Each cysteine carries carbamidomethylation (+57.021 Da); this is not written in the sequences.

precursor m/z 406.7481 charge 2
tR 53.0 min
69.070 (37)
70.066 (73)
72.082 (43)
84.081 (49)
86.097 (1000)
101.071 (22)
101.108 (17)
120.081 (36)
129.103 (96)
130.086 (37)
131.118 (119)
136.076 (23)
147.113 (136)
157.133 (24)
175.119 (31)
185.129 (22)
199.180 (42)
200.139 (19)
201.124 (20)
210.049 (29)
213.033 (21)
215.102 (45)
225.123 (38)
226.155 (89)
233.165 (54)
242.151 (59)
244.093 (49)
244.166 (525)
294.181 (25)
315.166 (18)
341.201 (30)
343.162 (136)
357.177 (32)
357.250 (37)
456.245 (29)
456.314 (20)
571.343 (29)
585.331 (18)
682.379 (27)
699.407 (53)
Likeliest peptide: IQDVIPK (95%)
Modified residues: none
Formula: C37H65N9O11
Calculated mass: 811.4804 Da
Precursor mass error: +1.6 ppm
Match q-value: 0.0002
Order not fixed by the main ion series: none
Peak identities: immonium L/I = 86.097; y(2) = 244.166; y(1) = 147.113; internal QDV = 343.162; y(1)-H2O = 129.103; y(2)-H2O = 226.155; immonium P = 70.066; b(2) = 242.151; y(6) = 699.407; immonium K-NH3 = 84.081; internal QD = 244.093; internal DV = 215.102; immonium V = 72.082; b(2)-NH3 = 225.123; y(1)-NH3 = 130.086; y(3) = 357.250; b(3) = 357.177; y(6)-H2O++ = 341.201; b(4) = 456.245; y(5) = 571.343; y(6)-NH3 = 682.379; immonium Q = 101.071; y(4) = 456.314; immonium K = 101.108

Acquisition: Organisms in this study: Caenorhabditis elegans and Homo sapiens. Peptides were produced with trypsin as the protease. Spectra were acquired by HCD fragmentation; the instrument was Q Exactive HF.